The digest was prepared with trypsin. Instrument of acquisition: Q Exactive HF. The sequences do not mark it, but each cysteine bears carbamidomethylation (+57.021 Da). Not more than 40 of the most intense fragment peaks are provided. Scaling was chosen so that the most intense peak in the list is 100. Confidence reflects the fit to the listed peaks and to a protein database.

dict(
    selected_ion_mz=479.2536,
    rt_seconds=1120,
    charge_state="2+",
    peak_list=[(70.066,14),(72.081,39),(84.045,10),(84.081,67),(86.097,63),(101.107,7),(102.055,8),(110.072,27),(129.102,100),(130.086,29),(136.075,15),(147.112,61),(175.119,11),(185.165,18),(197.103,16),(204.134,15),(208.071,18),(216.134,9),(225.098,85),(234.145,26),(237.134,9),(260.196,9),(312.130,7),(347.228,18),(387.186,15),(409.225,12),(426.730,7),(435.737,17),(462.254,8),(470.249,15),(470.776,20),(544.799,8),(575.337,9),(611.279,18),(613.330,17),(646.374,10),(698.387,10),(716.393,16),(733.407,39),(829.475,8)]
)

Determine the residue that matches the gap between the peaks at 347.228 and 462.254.
Peak-to-peak difference 115.026; matches aspartate (D), residue mass 115.027.

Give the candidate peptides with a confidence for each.
SHSALDISK
Probability: 99%
Close rivals: nothing close

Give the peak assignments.
84.08: K-17 immonium
86.10: L/I immonium
101.11: K immonium
110.07: H immonium
129.10: y1-18
130.09: y1-17
147.11: y1
197.10: a2
216.13: y2-18
225.10: b2
234.15: y2
312.13: b3
347.23: y3
387.19: int SALD
426.73: y8-18^2
435.74: y8^2
462.25: y4
470.25: precursor-18^2
575.34: y5
611.28: b6
646.37: y6
733.41: y7

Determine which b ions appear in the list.
b2, b3 and b6.

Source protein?
G domain-containing protein (107980959, A0A7M7J2Y3), residues 1329 to 1337.

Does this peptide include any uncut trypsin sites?
None.